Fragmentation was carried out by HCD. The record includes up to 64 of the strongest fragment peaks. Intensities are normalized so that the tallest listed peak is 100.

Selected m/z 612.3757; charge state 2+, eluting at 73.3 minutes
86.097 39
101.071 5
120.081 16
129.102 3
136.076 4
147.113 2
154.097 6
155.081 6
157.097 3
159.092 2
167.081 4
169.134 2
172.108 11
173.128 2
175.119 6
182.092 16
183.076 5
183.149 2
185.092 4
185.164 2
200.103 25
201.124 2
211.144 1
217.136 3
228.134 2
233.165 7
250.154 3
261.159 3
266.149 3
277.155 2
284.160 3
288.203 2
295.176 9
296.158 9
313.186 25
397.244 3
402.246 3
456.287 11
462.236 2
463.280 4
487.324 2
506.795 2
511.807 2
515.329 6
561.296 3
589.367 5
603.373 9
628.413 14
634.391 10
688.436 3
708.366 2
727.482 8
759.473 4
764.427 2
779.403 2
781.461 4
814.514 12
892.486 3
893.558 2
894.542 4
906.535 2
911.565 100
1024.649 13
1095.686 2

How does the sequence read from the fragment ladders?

Precursor at m/z 612.3757 and 2+, hence neutral mass 1222.737 Da.

The y-ion series, read from the C-terminus, with a start of 19.018 (water plus a proton):
y1 175.119: +156.101 = R
y2 288.203: +113.084 = L/I
y3 402.246: +114.043 = N
y4 515.329: +113.083 = L/I
y5 628.413: +113.084 = L/I
y6 727.482: +99.069 = V
y7 814.514: +87.032 = S
y8 911.565: +97.051 = P
y9 1024.649: +113.084 = L/I
y10 1095.686: +71.037 = A
Between the last y ion and the whole peptide (MH+): 128.06 = Q

b ions in order from the N-terminus, measured from a proton (1.007):
b2 200.103: +199.096 = a mass that would fit A + Q
b3 313.186: +113.083 = L/I

QALPSVLINIR, calculated mass 1222.740 Da, is the peptide that was matched. Caveat: nothing in these steps tells L from I.

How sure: secure
Assignments: 86.097 is imm. L/I, 101.071 is a1, 157.097 is PS-CO internal, 167.081 is PS-H2O internal, 172.108 is a2, 175.119 is y1, 182.092 is b2-H2O, 183.076 is b2-NH3, 183.149 is LP-CO internal, 185.092 is PS internal, 200.103 is b2, 211.144 is LP internal, 228.134 is IN internal, 266.149 is PSV-H2O internal, 284.160 is PSV internal, 288.203 is y2, 295.176 is b3-H2O, 296.158 is b3-NH3, 313.186 is b3, 397.244 is LPSV internal, 402.246 is y3, 456.287 is y8(2+), 515.329 is y4, 603.373 is p-H2O(2+), 628.413 is y5, 727.482 is y6, 814.514 is y7, 893.558 is y8-H2O, 894.542 is y8-NH3, 911.565 is y8, 1024.649 is y9, 1095.686 is y10